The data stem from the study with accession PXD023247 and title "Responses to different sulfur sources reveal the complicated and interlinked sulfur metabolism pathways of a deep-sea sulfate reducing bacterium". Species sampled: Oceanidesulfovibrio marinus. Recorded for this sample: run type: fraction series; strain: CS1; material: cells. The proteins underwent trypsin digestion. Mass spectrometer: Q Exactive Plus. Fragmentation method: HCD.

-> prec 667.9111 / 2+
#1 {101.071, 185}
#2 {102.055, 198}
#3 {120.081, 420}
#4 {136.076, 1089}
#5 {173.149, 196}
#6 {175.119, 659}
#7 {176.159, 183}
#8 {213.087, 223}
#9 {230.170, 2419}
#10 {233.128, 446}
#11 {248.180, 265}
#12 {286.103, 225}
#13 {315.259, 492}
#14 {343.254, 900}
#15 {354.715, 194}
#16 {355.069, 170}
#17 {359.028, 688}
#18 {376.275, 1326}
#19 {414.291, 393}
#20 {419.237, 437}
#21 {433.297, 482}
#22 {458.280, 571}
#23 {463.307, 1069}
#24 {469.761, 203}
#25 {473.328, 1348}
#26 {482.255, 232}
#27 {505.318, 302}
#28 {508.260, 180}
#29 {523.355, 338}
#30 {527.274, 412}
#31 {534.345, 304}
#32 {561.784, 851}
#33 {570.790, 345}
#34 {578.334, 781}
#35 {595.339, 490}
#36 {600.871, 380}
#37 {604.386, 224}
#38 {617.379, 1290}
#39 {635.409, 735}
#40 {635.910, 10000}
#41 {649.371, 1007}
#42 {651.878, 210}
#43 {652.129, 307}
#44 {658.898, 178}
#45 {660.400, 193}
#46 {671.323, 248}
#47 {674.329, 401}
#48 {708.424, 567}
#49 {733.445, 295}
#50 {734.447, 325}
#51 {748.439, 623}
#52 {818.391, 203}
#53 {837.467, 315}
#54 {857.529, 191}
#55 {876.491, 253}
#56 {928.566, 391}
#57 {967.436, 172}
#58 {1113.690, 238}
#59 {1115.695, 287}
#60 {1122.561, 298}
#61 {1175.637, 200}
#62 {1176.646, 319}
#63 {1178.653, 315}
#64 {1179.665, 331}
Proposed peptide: (+229.16)-IAGM(+15.99)LVEK(+229.16)
Reliability: 90%
Mods: a TMT 6/10/11-plex tag on the N-terminus, oxidation on M4 and a TMT 6/10/11-plex tag on K8
Elemental formula: C54[13C]8H109N11[15N]2O16S
Mass error: +2.4 ppm
Share of listed intensity explained: 43%
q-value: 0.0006
Protein: Divalent-cation tolerance protein CutA (DQK91_09385, A0A6P1ZGH3)
Position in protein: 19-26
Precursor neutral mass: 1333.808 Da
Matched peaks:
#1 {101.071, 185} [n/a]
#2 {102.055, 198} [immonium E]
#3 {120.081, 420} [n/a]
#4 {136.076, 1089} [n/a]
#5 {173.149, 196} [n/a]
#6 {175.119, 659} [n/a]
#7 {176.159, 183} [n/a]
#8 {213.087, 223} [n/a]
#9 {230.170, 2419} [intact tag]
#10 {233.128, 446} [n/a]
#11 {248.180, 265} [n/a]
#12 {286.103, 225} [n/a]
#13 {315.259, 492} [a1]
#14 {343.254, 900} [b1]
#15 {354.715, 194} [n/a]
#16 {355.069, 170} [n/a]
#17 {359.028, 688} [n/a]
#18 {376.275, 1326} [y1]
#19 {414.291, 393} [b2]
#20 {419.237, 437} [n/a]
#21 {433.297, 482} [n/a]
#22 {458.280, 571} [n/a]
#23 {463.307, 1069} [n/a]
#24 {469.761, 203} [n/a]
#25 {473.328, 1348} [n/a]
#26 {482.255, 232} [n/a]
#27 {505.318, 302} [y2]
#28 {508.260, 180} [n/a]
#29 {523.355, 338} [n/a]
#30 {527.274, 412} [n/a]
#31 {534.345, 304} [n/a]
#32 {561.784, 851} [n/a]
#33 {570.790, 345} [n/a]
#34 {578.334, 781} [n/a]
#35 {595.339, 490} [n/a]
#36 {600.871, 380} [n/a]
#37 {604.386, 224} [y3]
#38 {617.379, 1290} [n/a]
#39 {635.409, 735} [n/a]
#40 {635.910, 10000} [precursor-CH4SO++]
#41 {649.371, 1007} [n/a]
#42 {651.878, 210} [n/a]
#43 {652.129, 307} [n/a]
#44 {658.898, 178} [precursor-H2O++]
#45 {660.400, 193} [n/a]
#46 {671.323, 248} [n/a]
#47 {674.329, 401} [n/a]
#48 {708.424, 567} [n/a]
#49 {733.445, 295} [n/a]
#50 {734.447, 325} [n/a]
#51 {748.439, 623} [n/a]
#52 {818.391, 203} [n/a]
#53 {837.467, 315} [n/a]
#54 {857.529, 191} [y6-CH4SO]
#55 {876.491, 253} [n/a]
#56 {928.566, 391} [y7-CH4SO]
#57 {967.436, 172} [n/a]
#58 {1113.690, 238} [n/a]
#59 {1115.695, 287} [n/a]
#60 {1122.561, 298} [n/a]
#61 {1175.637, 200} [n/a]
#62 {1176.646, 319} [n/a]
#63 {1178.653, 315} [n/a]
#64 {1179.665, 331} [n/a]